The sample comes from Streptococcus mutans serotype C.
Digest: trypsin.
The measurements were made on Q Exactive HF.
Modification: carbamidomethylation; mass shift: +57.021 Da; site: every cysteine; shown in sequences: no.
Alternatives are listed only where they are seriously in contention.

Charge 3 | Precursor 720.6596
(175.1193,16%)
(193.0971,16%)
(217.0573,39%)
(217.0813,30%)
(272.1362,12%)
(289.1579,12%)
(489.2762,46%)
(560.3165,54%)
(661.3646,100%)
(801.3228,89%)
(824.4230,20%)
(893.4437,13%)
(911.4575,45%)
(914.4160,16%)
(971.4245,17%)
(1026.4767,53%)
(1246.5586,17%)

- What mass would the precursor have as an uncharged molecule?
  By the relation M = (m/z − 1.00728) × 3, M is 2158.957 Da.

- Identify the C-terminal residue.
  It is arginine (R).

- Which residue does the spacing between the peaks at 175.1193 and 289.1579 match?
  Delta = 114.0386; match: asparagine (N) (residue mass 114.0429).

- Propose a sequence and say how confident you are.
  HQTM[+15.9949]TADIGYDSYTASINR (almost certain)

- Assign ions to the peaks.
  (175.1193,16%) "y1"
(193.0971,16%) "none"
(217.0573,39%) "none"
(217.0813,30%) "none"
(272.1362,12%) "y2-NH3"
(289.1579,12%) "y2"
(489.2762,46%) "y4"
(560.3165,54%) "y5"
(661.3646,100%) "y6"
(801.3228,89%) "b7"
(824.4230,20%) "y7"
(893.4437,13%) "y8-H2O"
(911.4575,45%) "y8"
(914.4160,16%) "b8"
(971.4245,17%) "b9"
(1026.4767,53%) "y9"
(1246.5586,17%) "y11"